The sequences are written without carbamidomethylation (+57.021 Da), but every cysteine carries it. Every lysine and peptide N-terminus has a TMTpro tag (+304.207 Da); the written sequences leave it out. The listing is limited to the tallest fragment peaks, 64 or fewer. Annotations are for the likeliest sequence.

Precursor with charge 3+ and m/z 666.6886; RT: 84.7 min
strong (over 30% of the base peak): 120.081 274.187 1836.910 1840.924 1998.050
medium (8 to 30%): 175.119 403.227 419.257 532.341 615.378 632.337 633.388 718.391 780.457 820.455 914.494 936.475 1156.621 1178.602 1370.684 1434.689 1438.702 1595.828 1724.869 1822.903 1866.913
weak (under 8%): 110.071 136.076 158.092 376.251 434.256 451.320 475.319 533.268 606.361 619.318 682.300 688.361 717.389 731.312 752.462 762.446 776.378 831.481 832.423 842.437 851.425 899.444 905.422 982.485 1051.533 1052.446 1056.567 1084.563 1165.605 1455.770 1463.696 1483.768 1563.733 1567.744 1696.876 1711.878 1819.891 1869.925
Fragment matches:
175.119,y1 +R
274.187,y2 +V
403.227,y3 +E
914.494,y8
1178.602,y10 +LE(+21.98)
376.251,b1 +A
475.319,b2 +V
606.361,b3 +M
820.455,b5 +VD
1084.563,b7 +LE(+21.98)
1595.828,b12
1724.869,b13 +E
158.092,y1-NH3
1056.567,a7
1696.876,a13
1998.050,precursor
Suggested sequence: AVMVDLEPTVVDEVR + a sodium ion in place of a proton (+21.982 Da) (site open)
Probability correct: 0.90
Neutral mass: 1997.044 Da

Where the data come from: The sample comes from Rattus norvegicus. The sample: material: hippocampus; time: aged (70 weeks old at start); tmt mix: ethanol gavage and water gavage rats; fraction: 17. The enzyme used for digestion was trypsin. Instrument for these spectra: Q Exactive HF.